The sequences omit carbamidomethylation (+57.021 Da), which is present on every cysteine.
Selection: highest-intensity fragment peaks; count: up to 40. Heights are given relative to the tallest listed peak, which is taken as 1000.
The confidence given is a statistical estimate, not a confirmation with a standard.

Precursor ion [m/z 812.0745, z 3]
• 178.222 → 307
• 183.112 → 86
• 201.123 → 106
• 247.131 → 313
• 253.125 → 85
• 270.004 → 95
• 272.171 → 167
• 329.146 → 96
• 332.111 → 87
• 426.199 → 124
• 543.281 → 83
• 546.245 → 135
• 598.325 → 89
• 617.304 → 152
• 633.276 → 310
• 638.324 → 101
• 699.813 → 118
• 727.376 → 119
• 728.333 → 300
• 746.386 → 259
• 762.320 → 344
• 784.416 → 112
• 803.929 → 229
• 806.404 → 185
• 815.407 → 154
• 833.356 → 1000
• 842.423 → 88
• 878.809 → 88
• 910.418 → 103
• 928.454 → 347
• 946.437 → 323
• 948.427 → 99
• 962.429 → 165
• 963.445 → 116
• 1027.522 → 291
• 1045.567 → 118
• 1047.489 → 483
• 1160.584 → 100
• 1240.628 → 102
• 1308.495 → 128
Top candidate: M[Dioxidation]RDVVLSIVNDLTIAESNCPR (85%); alternatively anything else (15%)
Theoretical neutral mass: 2433.1992 Da
Share of listed intensity explained: 49%
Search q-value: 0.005
Protein's organism: Homo sapiens
Precursor neutral mass: 2433.202 Da
Ions assigned:
183.112: int LS-H2O
201.123: int LS
272.171: y2
329.146: int VND
546.245: y4
633.276: y5
746.386: b6
762.320: y6
806.404: p-NH3³⁺
815.407: b7-H2O
833.356: y7
946.437: y8
1045.567: b9
1047.489: y9

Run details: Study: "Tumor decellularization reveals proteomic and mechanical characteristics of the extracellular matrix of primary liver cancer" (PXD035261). The sample comes from Homo sapiens. Protease: trypsin. Fragment spectra were generated by HCD and measured on Orbitrap Fusion Lumos.